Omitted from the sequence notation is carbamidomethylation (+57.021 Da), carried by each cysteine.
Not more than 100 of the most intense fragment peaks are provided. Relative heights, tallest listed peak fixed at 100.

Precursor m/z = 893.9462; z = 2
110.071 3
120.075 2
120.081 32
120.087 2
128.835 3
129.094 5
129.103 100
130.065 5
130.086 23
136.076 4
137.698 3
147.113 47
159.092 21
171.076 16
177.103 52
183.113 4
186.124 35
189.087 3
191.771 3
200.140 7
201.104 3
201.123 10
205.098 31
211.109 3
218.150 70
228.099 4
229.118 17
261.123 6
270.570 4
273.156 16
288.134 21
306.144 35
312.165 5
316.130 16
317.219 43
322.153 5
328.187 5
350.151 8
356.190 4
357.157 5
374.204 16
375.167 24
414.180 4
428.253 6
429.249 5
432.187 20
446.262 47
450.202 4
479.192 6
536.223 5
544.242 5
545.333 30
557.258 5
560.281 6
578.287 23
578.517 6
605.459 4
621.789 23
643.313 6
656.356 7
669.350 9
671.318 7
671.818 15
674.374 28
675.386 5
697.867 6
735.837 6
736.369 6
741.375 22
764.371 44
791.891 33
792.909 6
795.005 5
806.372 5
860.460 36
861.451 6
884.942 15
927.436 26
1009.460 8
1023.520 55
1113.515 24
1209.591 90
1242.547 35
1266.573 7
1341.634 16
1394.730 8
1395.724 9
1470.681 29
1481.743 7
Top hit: GFTSGKWYWEVEVAK (0.99)
Monoisotopic mass: 1785.8726 Da; Precursor error: +2.9 ppm; Explained intensity: 90%; Bond coverage: 13 of 14; Source protein: E3 ubiquitin-protein ligase TRIM69 (TRIM69, Q86WT6); Residues: 372-386; Measured neutral mass: 1785.878 Da; Stretches of unproven order: G1-F2
Assignments:
  120.081 Imm-F
  129.103 y1-H2O
  130.086 y1-NH3
  136.076 Imm-Y
  147.113 y1
  159.092 Imm-W
  171.076 TS-H2O internal
  177.103 a2
  186.124 GK internal
  189.087 TS internal
  200.140 y2-H2O
  201.123 y2-NH3
  205.098 b2
  211.109 EV-H2O internal
  218.150 y2
  229.118 EV internal
  273.156 SGK internal
  288.134 b3-H2O
  306.144 b3
  316.130 WE internal
  317.219 y3
  322.153 WY-CO internal
  328.187 VEV internal
  350.151 WY internal
  374.204 TSGK internal
  375.167 b4-H2O
  428.253 y4-H2O
  432.187 b5-H2O
  446.262 y4
  450.202 b5
  479.192 YWE internal
  544.242 WEVE internal
  545.333 y5
  557.258 b9^2
  560.281 b6-H2O
  578.287 b6
  621.789 b10^2
  656.356 y6-H2O
  669.350 y10^2
  671.318 b11^2
  674.374 y6
  697.867 y11^2
  735.837 b12^2
  741.375 y12^2
  764.371 b7
  791.891 y13^2
  860.460 y7
  884.942 prec-H2O^2
  927.436 b8
  1023.520 y8
  1113.515 b9
  1209.591 y9
  1242.547 b10
  1341.634 b11
  1394.730 y11
  1395.724 y11 iso1
  1470.681 b12
  1481.743 y12

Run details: Origin (species): Homo sapiens. Digestion protease: trypsin. Dissociation method: HCD.